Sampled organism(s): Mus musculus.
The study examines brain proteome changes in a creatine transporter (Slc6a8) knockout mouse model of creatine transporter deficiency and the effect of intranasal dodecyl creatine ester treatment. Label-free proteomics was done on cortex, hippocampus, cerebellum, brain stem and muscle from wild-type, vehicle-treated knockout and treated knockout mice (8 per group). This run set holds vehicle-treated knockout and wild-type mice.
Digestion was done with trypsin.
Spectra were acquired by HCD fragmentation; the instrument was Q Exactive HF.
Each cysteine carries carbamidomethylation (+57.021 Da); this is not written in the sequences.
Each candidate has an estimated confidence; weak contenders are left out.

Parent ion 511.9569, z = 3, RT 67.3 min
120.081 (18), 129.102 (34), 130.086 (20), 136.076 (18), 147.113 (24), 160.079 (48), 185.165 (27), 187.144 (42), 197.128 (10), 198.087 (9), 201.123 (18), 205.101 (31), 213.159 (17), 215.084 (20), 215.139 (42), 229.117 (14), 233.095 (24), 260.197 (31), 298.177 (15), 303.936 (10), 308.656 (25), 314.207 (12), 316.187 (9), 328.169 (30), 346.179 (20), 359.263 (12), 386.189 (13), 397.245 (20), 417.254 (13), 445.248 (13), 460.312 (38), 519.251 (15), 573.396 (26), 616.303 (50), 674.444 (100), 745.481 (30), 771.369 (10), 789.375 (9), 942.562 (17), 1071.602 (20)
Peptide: MTLVENTATLTVLK, confident
PTMs: none
Formula: C67H120N16O22S
Theoretical neutral mass: 1532.8484 Da
Explained intensity: 76%
Backbone bonds with an ion: 10 of 13
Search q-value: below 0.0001
From protein: Titin (Ttn, A2ASS6)
Taxon: Mus musculus
Observed mass: 1532.849 Da
Annotation:
* 147.113 = y1 +K
* 260.197 = y2 +L
* 359.263 = y3 +V
* 460.312 = y4 +T
* 573.396 = y5 +L
* 674.444 = y6 +T
* 745.481 = y7 +A
* 233.095 = b2 +MT
* 346.179 = b3 +L
* 445.248 = b4 +V
* 789.375 = b7 +ENT
* 129.102 = y1-H2O
* 130.086 = y1-NH3
* 942.562 = y9-H2O
* 1071.602 = y10-H2O
* 215.084 = b2-H2O
* 328.169 = b3-H2O
* 771.369 = b7-H2O
* 205.101 = a2
* 417.254 = a4
* 185.165 = internal-LV-CO
* 187.144 = internal-TL-CO
* 197.128 = internal-TL-H2O
* 201.123 = internal-TV
* 213.159 = internal-LV
* 215.139 = internal-TL
* 229.117 = internal-VE
* 298.177 = internal-TLT-H2O
* 314.207 = internal-TLV
* 316.187 = internal-TLT